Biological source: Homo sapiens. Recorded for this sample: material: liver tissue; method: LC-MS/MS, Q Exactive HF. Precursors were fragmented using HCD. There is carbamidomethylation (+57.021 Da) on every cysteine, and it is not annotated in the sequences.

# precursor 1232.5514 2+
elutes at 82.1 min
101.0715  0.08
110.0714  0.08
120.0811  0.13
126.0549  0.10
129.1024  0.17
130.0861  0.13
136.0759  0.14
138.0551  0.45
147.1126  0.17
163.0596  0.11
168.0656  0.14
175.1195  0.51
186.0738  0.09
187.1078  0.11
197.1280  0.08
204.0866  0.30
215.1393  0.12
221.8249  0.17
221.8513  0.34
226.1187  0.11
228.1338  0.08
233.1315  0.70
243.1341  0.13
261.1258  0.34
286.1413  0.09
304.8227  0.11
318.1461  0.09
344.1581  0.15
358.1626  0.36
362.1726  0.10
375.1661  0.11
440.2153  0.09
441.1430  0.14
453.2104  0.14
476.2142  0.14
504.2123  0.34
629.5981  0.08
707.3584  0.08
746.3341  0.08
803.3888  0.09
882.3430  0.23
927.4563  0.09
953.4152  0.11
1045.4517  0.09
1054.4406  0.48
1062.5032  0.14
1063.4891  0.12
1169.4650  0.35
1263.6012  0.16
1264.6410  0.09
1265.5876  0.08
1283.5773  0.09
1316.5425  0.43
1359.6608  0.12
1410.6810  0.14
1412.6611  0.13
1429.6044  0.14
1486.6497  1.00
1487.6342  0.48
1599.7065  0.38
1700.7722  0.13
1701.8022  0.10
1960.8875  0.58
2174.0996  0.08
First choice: M(ox)IGGEPYTLGLFDTAGQEDYDR
Posterior probability: 99%
Modifications: oxidation on M1; Chemical formula: C107H158N26O39S; Theoretical neutral mass: 2463.0900 Da; Error: -0.7 ppm; Intensity explained: 57%; Backbone bonds with an ion: 14 of 21; Neutral mass: 2463.088 Da; Order taken from the database: M1-I2, P6-Y7, T14-A15, G16-D19, Y20-D21
Fragment ions: 1486.6497 = y13, 233.1315 = a2, 1960.8875 = y17, 175.1195 = y1, 1054.4406 = y9, 1316.5425 = y11, 1599.7065 = y14, 1169.4650 = y10, 261.1258 = b2, 504.2123 = b5, 882.3430 = y7, 344.1581 = int. PYT-H2O, 476.2142 = a5, 1429.6044 = y12, 453.2104 = y3, 136.0759 = immonium Y, 1410.6810 = b13, 1700.7722 = y15, 120.0811 = immonium F, 215.1393 = int. TL, 375.1661 = b4, 362.1726 = int. PYT, 318.1461 = b3, 440.2153 = b5-CH4SO, 1045.4517 = y18(2+), 101.0715 = immonium Q, 228.1338 = int. IGG, 197.1280 = b2-CH4SO